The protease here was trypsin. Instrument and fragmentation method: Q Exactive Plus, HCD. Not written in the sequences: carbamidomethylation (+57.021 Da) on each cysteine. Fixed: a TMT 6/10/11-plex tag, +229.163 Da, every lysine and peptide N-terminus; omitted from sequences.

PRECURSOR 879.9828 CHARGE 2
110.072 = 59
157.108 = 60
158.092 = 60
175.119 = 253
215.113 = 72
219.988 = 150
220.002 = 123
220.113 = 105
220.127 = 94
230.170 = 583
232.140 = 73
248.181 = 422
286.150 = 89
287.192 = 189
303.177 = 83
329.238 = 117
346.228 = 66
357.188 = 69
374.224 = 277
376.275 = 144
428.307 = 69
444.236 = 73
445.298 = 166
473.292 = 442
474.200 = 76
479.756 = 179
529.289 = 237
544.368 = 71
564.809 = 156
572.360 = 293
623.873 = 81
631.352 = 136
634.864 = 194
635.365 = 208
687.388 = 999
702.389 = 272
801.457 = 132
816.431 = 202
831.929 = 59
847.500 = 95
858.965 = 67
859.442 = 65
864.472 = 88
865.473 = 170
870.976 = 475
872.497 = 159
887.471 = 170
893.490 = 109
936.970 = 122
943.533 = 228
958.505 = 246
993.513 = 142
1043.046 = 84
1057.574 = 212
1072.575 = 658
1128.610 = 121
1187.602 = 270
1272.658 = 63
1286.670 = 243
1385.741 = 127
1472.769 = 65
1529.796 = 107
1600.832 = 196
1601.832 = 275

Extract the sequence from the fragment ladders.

The precursor m/z of 879.9828 at charge 2+ translates to a neutral mass of 1757.951 Da.

y-ion ladder, read starting at the C-terminus, from H2O plus a proton (19.018):
y1 175.119: +156.101 = R
y2 232.140: +57.021 = G
y3 303.177: +71.037 = A
y 631.352: +328.175 = an unread stretch
y 702.389: +71.037 = A
y 801.457: +99.068 = V
y 872.497: +71.040 = A
y 943.533: +71.036 = A
y 1072.575: +129.042 = E
y 1187.602: +115.027 = D
y 1286.670: +99.068 = V
y 1472.769: +186.099 = a gap (could be W, or S + V, in either order)
Taking the last y ion from MH+ leaves 286.19 = G with the terminal +229.16

From the N-terminus, the b series, with one proton (1.007) as its origin:
b1 287.192: +286.185 = G with the terminal +229.16
b2 374.224: +87.032 = S
b3 473.292: +99.068 = V
b4 572.360: +99.068 = V
b5 687.388: +115.028 = D
b6 816.431: +129.043 = E
b7 887.471: +71.040 = A
b8 958.505: +71.034 = A
b9 1057.574: +99.069 = V
b10 1128.610: +71.036 = A
b12 1272.658: +144.048 = a gap (could be G + S, in either order)
b13 1385.741: +113.083 = L/I

Given the precursor mass, the b ion at 1385.741 and the y ion at 303.177 break bonds that are 71.05 apart: A

These singly charged ions give only part of the sequence: GSVVDEAAVA<144.048>LAAGR. Mass does not tell L from I, so L stands for either.

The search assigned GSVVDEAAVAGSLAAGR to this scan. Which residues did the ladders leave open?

144.048: GS, 144.053 by calculation
Peptide mass: 1757.947 Da (calculated).

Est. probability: 0.99
Fragment assignments: y(1) at 175.119, y(2) at 232.140, y(3) at 303.177, y(7) at 631.352, y(8) at 702.389, y(9) at 801.457, y(10) at 872.497, y(11) at 943.533, y(12) at 1072.575, y(13) at 1187.602, y(14) at 1286.670, y(16) at 1472.769, b(1) at 287.192, b(2) at 374.224, b(3) at 473.292, b(4) at 572.360, b(5) at 687.388, b(6) at 816.431, b(7) at 887.471, b(8) at 958.505, b(9) at 1057.574, b(10) at 1128.610, b(12) at 1272.658, b(13) at 1385.741, y(1)-H2O at 157.108, y(1)-NH3 at 158.092, y(2)-NH3 at 215.113, y(3)-NH3 at 286.150, y(4)-NH3 at 357.188, a(2) at 346.228, a(3) at 445.298, a(4) at 544.368, prec-H2O++ at 870.976, tag ion at 230.170